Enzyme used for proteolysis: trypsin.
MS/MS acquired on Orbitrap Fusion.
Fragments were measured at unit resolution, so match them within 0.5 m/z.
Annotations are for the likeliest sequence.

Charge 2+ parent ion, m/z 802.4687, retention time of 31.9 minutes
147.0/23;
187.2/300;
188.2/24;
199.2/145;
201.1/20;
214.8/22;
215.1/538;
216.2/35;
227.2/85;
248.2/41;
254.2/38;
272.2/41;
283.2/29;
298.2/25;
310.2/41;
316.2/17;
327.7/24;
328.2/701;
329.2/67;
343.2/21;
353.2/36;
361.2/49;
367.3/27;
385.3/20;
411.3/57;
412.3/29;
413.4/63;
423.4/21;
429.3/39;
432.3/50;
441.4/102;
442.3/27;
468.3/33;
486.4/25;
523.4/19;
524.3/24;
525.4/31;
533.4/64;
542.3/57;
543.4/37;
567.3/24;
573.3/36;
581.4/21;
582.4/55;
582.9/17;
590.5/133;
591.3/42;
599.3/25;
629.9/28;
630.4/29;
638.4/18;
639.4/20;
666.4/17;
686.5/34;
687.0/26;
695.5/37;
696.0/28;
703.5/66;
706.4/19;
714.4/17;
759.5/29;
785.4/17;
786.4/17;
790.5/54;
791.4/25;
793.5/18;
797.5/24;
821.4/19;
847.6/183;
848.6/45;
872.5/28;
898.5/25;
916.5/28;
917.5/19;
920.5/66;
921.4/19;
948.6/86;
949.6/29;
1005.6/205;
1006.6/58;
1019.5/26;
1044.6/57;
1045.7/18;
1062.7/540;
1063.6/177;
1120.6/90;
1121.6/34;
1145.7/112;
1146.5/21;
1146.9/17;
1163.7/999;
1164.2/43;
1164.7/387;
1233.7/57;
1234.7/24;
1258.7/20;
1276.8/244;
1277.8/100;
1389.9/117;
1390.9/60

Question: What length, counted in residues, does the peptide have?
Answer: Its length is 17 residues.

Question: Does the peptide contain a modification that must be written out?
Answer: No, none to report.

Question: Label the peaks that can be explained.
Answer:
* 147.0 = y1 +K
* 248.2 = y2 +T
* 361.2 = y3 +L
* 432.3 = y4 +A
* 533.4 = y5 +T
* 590.5 = y6 +G
* 703.5 = y7 +L
* 790.5 = y8 +S
* 847.6 = y9 +G
* 948.6 = y10 +T
* 1005.6 = y11 +G
* 1062.7 = y12 +G
* 1163.7 = y13 +T
* 1276.8 = y14 +I
* 1389.9 = y15 +L
* 695.5 = y15++
* 215.1 = b2 +TI
* 328.2 = b3 +L
* 441.4 = b4 +I
* 542.3 = b5 +T
* 599.3 = b6 +G
* 1044.6 = y12-H2O
* 1145.7 = y13-H2O
* 1258.7 = y14-H2O
* 310.2 = b3-H2O
* 423.4 = b4-H2O
* 581.4 = b6-H2O
* 187.2 = a2
* 413.4 = a4
* 442.3 = b4 13C
* 591.3 = y6 13C
* 791.4 = y8 13C
* 848.6 = y9 13C
* 949.6 = y10 13C
* 1006.6 = y11 13C
* 1063.6 = y12 13C
* 1146.5 = y13-H2O 13C
* 1277.8 = y14 13C
* 1390.9 = y15 13C

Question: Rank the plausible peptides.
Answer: TILITGGTGSLGTALTK
Estimated confidence: 99%
Other candidates: none found

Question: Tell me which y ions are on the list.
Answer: y1, y2, y3, y4, y5, y6, y7, y8, y9, y10, y11, y12, y13, y14 and y15.

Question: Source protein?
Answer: Polysaccharide biosynthesis protein CapD (Nmar_0146, A9A1S5), residues 6 to 22.